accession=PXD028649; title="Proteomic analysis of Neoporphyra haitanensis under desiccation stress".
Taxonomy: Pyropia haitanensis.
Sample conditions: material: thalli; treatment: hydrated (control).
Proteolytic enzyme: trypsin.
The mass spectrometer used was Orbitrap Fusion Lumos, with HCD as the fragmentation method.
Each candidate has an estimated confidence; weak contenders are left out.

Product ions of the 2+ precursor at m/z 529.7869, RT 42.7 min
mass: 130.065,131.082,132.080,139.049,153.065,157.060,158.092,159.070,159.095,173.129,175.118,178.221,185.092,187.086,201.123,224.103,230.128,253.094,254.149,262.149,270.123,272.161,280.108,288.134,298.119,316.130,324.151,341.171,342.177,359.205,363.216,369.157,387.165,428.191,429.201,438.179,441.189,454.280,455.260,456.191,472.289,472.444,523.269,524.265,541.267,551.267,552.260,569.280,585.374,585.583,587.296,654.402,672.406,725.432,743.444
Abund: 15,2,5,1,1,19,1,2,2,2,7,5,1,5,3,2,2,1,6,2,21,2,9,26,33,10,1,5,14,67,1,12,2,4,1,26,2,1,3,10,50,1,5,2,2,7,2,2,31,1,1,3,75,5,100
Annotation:
y1 +R	175.12
y2 +S	262.15
y3 +P	359.21
y4 +L	472.29
y5 +L	585.37
y6 +S	672.41
y7 +A	743.44
b2 +EW	316.13
b3 +A	387.17
y1-NH3	158.09
y3-NH3	342.18
y4-H2O	454.28
y4-NH3	455.26
y7-H2O	725.43
y7-H2O^2	363.22
b2-H2O	298.12
b3-H2O	369.16
b4-H2O	456.19
a2	288.13
int. SL-CO	173.13
int. PS	185.09
int. SL	201.12
int. ASL-H2O	254.15
int. ASL	272.16
Best hit: EWASLLPSR
Match probability: 99%
PTMs: none; Calculated monoisotopic mass: 1057.5556 Da; Precursor mass error: +3.4 ppm; Explained intensity: 75%; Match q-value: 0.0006; Neutral mass: 1057.559 Da; Residues whose order the peaks leave open: E1-W2